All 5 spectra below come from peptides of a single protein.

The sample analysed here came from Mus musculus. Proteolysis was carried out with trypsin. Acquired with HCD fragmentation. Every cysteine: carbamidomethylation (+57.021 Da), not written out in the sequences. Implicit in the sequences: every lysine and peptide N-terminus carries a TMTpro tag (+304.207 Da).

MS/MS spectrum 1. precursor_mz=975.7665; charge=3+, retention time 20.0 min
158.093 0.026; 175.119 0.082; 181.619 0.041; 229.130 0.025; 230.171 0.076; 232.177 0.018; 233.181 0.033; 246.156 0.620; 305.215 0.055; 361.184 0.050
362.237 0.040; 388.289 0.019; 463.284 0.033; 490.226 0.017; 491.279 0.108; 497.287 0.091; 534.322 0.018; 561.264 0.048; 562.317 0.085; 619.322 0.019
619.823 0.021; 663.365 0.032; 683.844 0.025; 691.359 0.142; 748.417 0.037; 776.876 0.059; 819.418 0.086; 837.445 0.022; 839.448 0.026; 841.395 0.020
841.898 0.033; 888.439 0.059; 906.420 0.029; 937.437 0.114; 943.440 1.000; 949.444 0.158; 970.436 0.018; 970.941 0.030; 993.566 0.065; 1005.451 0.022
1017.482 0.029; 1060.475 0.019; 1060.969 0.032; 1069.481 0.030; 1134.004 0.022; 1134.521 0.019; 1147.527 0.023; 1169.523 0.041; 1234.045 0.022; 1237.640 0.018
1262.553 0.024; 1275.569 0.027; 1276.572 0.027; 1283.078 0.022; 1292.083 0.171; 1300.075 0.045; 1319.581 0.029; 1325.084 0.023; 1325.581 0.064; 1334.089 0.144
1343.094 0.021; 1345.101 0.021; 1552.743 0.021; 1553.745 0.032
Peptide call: GEAEQS(+79.97)EEEGEEEDKAEDAR
Posterior probability: 99%
Peaks accounted for: y(1)-NH3 (158.093) | y(1) (175.119) | y(2)-NH3 (229.130) | y(2) (246.156) | tag ion (305.215) | y(3) (361.184) | b(1) (362.237) | a(2) (463.284) | y(4) (490.226) | b(2) (491.279) | y(6)^2 (497.287) | a(3) (534.322) | y(5) (561.264) | b(3) (562.317) | y(8)^2 (619.322) | y(8)^2 M+1 (619.823) | a(4) (663.365) | y(9)^2 (683.844) | b(4) (691.359) | internal EDKA (748.417) | y(11)^2 (776.876) | b(5) (819.418) | y(12)^2 (841.395) | y(12)^2 M+1 (841.898) | b(6)-H3PO4 (888.439) | y(14)^2 (970.436) | y(14)^2 M+1 (970.941) | y(6) (993.566) | b(7)-H3PO4 (1017.482) | y(8) (1237.640) | b(9)-H3PO4 (1275.569) | b(9)-H3PO4 M+1 (1276.572) | y(11) (1552.743) | y(11) M+1 (1553.745)

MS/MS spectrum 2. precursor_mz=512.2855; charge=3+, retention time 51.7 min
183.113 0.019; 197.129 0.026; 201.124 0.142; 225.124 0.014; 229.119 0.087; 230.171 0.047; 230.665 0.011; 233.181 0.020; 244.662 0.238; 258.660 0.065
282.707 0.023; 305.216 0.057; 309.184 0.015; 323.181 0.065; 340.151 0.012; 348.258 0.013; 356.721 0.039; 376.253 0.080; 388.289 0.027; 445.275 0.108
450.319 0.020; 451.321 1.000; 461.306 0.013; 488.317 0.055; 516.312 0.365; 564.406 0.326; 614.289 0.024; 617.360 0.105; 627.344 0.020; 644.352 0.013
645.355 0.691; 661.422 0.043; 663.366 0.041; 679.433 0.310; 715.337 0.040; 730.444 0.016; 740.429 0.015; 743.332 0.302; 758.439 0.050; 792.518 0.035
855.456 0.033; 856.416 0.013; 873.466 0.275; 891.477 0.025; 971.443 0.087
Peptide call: AS(+79.97)AELDIK
Posterior probability: 99%
Peaks accounted for: internal LD-CO (201.124) | internal LD (229.119) | y(2)^2 (282.707) | tag ion (305.216) | a(1) (348.258) | b(1) (376.253) | b(2)-H3PO4 (445.275) | y(1) (451.321) | b(3)-H3PO4 (516.312) | y(2) (564.406) | b(3) (614.289) | b(4)-H3PO4 (645.355) | y(3)-H2O (661.422) | y(3) (679.433) | a(4) (715.337) | b(4) (743.332) | b(5)-H3PO4 (758.439) | y(4) (792.518) | b(5) (856.416) | b(6)-H3PO4 (873.466) | b(6) (971.443)

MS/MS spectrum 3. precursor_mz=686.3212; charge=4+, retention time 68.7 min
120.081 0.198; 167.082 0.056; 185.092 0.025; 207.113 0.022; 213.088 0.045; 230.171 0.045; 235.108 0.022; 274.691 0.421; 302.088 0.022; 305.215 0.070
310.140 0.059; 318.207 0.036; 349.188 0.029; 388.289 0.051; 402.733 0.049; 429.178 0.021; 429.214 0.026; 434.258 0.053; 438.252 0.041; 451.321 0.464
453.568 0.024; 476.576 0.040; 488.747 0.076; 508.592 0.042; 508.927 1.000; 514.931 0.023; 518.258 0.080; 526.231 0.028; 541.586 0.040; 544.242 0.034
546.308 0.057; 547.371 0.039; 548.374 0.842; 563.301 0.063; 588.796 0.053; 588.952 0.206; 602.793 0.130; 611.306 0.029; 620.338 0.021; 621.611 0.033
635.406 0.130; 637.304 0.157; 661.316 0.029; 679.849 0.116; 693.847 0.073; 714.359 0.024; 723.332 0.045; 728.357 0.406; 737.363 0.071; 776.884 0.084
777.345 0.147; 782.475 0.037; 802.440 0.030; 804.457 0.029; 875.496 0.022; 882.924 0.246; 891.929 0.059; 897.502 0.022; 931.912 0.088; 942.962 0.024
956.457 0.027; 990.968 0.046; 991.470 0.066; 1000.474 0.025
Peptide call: EECPRPMS(+79.97)IS(+79.97)PPDFSPK
Posterior probability: 99%
Peaks accounted for: Imm-F (120.081) | internal SP-H2O (167.082) | internal SP (185.092) | internal FS-CO (207.113) | internal PD (213.088) | internal FS (235.108) | y(2)^2 (274.691) | tag ion (305.215) | internal PPD (310.140) | y(3)^2 (318.207) | b(1) (434.258) | y(1) (451.321) | b(5)^2 (488.747) | internal PPDFS (544.242) | y(7)^2 (546.308) | y(2) (548.374) | b(2) (563.301) | b(7)^2 (602.793) | y(3) (635.406) | b(8)-H3PO4^2 (637.304) | b(9)-H3PO4^2 (693.847) | b(3) (723.332) | b(10)-H3PO4^2 (777.345) | y(4) (782.475) | y(5) (897.502) | b(13)-H3PO4^2 (931.912)

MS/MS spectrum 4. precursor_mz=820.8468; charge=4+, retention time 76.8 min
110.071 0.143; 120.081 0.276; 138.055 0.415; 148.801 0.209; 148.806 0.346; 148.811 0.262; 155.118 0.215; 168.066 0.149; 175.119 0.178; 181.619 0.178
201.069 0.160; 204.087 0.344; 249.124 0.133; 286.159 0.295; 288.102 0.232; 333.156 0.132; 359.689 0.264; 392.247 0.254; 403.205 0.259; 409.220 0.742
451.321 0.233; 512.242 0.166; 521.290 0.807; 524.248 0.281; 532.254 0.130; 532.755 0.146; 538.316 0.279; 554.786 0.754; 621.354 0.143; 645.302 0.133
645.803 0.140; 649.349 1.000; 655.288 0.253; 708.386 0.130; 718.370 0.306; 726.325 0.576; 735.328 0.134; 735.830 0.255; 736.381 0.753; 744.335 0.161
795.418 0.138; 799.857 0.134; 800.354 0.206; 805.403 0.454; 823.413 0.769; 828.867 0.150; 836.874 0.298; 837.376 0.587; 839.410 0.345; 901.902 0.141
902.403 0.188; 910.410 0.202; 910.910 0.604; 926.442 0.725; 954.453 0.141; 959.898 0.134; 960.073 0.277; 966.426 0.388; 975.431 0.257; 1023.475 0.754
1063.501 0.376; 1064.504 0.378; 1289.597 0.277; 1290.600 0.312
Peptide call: SEQSSMS(+79.97)IEFGQES(+79.97)PEHSLAMDFSR
Posterior probability: 95%
Peaks accounted for: Imm-H (110.071) | Imm-F (120.081) | y(1) (175.119) | internal FGQ (333.156) | b(1) (392.247) | internal SLAM (403.205) | y(3) (409.220) | b(2) (521.290) | y(4) (524.248) | y(9)^2 (532.254) | y(9)^2 M+1 (532.755) | a(3) (621.354) | y(11)^2 (645.302) | y(11)^2 M+1 (645.803) | b(3) (649.349) | y(5) (655.288) | a(4) (708.386) | b(4)-H2O (718.370) | y(6) (726.325) | b(4) (736.381) | y(13)-H3PO4^2 (744.335) | a(5) (795.418) | b(5)-H2O (805.403) | b(5) (823.413) | y(15)-H3PO4^2 (836.874) | y(15)-H3PO4^2 M+1 (837.376) | y(7) (839.410) | y(16)-H3PO4^2 (910.410) | y(8) (926.442) | b(6) (954.453) | b(7)-H3PO4 (1023.475) | y(9) (1063.501) | y(9) M+1 (1064.504) | y(11) (1289.597) | y(11) M+1 (1290.600)

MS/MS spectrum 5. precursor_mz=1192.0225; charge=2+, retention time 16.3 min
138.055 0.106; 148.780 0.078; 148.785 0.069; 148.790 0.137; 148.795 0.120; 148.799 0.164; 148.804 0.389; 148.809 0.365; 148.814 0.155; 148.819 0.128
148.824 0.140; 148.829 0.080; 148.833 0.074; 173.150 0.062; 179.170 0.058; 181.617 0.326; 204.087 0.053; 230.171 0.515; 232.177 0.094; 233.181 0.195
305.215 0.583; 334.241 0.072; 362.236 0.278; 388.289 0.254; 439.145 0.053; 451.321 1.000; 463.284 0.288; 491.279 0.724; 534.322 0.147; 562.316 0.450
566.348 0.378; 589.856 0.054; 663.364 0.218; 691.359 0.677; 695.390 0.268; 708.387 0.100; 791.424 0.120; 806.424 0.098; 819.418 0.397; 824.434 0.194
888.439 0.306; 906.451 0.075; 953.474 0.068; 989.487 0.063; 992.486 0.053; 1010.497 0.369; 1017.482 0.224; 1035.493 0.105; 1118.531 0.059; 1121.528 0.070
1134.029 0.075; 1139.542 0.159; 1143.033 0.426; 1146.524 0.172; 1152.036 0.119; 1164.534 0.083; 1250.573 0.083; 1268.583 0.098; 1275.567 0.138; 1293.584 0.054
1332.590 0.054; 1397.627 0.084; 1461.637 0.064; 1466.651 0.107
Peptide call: GEAEQS(+79.97)EEEGEEEDK
Posterior probability: 99%
Peaks accounted for: tag ion (305.215) | a(1) (334.241) | b(1) (362.236) | y(1) (451.321) | a(2) (463.284) | b(2) (491.279) | a(3) (534.322) | b(3) (562.316) | y(2) (566.348) | a(4) (663.364) | b(4) (691.359) | y(3) (695.390) | a(5) (791.424) | y(4)-H2O (806.424) | b(5) (819.418) | y(4) (824.434) | b(6)-H3PO4 (888.439) | y(5) (953.474) | y(6)-H2O (992.486) | y(6) (1010.497) | b(7)-H3PO4 (1017.482) | y(7)-H2O (1121.528) | y(7) (1139.542) | precursor-H3PO4^2 (1143.033) | b(8)-H3PO4 (1146.524) | y(8)-H2O (1250.573) | y(8) (1268.583) | b(9)-H3PO4 (1275.567) | b(10)-H3PO4 (1332.590) | y(9) (1397.627) | b(11)-H3PO4 (1461.637) | y(10)-H3PO4 (1466.651)

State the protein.
Microtubule-associated protein 1B (Map1b, P14873).